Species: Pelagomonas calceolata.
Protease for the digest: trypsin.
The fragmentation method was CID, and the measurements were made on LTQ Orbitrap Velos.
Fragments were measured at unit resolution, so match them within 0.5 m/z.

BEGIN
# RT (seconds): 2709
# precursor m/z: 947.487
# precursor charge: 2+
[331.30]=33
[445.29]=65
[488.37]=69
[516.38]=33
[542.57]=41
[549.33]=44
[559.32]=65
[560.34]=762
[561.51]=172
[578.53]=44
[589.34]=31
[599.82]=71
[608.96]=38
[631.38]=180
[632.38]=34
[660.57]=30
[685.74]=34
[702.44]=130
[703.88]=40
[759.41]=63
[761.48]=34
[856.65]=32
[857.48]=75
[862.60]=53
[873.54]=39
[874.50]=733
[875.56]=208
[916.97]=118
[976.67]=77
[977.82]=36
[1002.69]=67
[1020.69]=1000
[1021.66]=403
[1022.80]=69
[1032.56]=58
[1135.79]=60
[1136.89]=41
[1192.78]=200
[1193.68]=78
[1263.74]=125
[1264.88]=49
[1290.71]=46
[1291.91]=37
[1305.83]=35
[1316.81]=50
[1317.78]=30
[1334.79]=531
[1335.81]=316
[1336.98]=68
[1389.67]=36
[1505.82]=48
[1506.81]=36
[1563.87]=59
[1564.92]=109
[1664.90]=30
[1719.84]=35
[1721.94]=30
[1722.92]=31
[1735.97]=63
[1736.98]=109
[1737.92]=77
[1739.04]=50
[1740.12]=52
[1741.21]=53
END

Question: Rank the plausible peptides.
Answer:
1. [TMT6plex]-TNDAAGDGTTTATVLTR: 0.99

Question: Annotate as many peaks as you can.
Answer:
- b1, 331.30
- b2, 445.29
- y4, 488.37
- b3, 560.34
- b3+i, 561.51
- y5, 589.34
- b4, 631.38
- y6, 660.57
- b5, 702.44
- b6, 759.41
- y7, 761.48
- b7-NH3, 857.48
- y8, 862.60
- b7, 874.50
- b7+i, 875.56
- y10-H2O, 1002.69
- y10, 1020.69
- y10+i, 1021.66
- b9, 1032.56
- y11, 1135.79
- y11+i, 1136.89
- y12, 1192.78
- y12+i, 1193.68
- y13, 1263.74
- y13+i, 1264.88
- b12, 1305.83
- y14-H2O, 1316.81
- y14, 1334.79
- y14+i, 1335.81
- b13-NH3, 1389.67
- b14, 1505.82
- b14+i, 1506.81
- y16, 1563.87
- b16, 1719.84